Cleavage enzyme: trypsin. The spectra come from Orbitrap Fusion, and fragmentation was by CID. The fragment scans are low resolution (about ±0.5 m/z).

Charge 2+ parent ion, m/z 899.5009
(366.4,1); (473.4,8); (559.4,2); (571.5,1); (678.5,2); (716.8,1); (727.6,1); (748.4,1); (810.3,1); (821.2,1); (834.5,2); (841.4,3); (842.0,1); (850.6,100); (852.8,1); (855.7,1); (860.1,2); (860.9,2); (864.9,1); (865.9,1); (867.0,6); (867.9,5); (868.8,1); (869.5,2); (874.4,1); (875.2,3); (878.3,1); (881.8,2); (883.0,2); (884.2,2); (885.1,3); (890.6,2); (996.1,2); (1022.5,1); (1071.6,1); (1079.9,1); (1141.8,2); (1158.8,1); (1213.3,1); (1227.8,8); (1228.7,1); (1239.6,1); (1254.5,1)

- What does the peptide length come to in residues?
  9 residues.

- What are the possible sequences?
  [+229.1629]-DVDK[+229.1629]ELS[+79.9663]PK[+229.1629] (probable, 90%)

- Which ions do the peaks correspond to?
  y2 (473.4) | b3 (559.4) | b7-H3PO4 (1227.8) | prec-H3PO4++ (850.6) | b7-H3PO4 13C (1228.7)

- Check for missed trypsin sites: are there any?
  Missed sites: 1, after K4.